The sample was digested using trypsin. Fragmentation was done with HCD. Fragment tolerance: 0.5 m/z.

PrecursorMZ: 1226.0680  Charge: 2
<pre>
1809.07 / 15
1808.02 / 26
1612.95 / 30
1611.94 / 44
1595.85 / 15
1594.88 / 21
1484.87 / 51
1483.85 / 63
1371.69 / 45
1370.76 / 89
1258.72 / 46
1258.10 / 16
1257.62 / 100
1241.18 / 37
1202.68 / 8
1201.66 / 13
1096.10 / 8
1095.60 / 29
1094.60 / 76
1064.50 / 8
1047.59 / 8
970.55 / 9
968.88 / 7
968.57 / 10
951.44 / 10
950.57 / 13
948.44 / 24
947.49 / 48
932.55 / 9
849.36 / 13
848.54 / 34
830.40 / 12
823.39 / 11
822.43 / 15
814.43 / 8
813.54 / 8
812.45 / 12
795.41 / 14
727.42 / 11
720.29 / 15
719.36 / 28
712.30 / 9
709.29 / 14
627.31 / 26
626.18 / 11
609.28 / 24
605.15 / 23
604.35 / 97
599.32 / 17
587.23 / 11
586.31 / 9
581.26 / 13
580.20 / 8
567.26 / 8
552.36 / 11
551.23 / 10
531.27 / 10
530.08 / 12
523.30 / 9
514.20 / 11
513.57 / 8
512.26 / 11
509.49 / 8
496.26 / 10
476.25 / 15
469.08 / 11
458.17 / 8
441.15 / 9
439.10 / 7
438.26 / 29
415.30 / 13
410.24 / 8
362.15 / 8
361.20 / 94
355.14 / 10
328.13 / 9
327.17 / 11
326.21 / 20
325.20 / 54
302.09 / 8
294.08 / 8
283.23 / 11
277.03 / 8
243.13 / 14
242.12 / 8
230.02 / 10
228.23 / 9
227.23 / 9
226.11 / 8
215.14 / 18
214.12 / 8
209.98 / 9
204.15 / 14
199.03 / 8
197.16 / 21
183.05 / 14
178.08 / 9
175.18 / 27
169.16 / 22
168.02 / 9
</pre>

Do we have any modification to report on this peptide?
None.

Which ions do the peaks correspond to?
y10 1257.62; y5 604.35; y3 361.20; y11 1370.76; y9 1094.60; y12 1483.85; y12 iso1 1484.87; y8 947.49; y11 iso1 1371.69; y13 1611.94; y7 848.54; y13 iso1 1612.95; y9 iso1 1095.60; y6 719.36; y1 175.18; y15 1808.02; b6-NH3 627.31; y8 iso1 948.44; y13-NH3 1594.88; a2 215.14; y13-NH3 iso1 1595.85; y6 iso1 720.29; y4 476.25; y15 iso1 1809.07; b8-H2O 822.43; b2 243.13; b9-H2O 950.57; b4 415.30; y7 iso1 849.36; a8 812.45; y7-H2O 830.40; b5-H2O 512.26; b9 968.57; y5-H2O 586.31; b10-NH3 1064.50; y3 iso1 362.15; y19-H2O++ 1096.10; b2-NH3 226.11; y4-H2O 458.17

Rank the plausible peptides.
{"LEGDDNPVQLIYFVEDQDGER": "firm"}

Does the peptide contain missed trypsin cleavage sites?
Count: 0.

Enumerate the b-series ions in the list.
b2, b4 and b9.

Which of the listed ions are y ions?
y1, y3, y4, y5, y6, y7, y8, y9, y10, y11, y12, y13 and y15.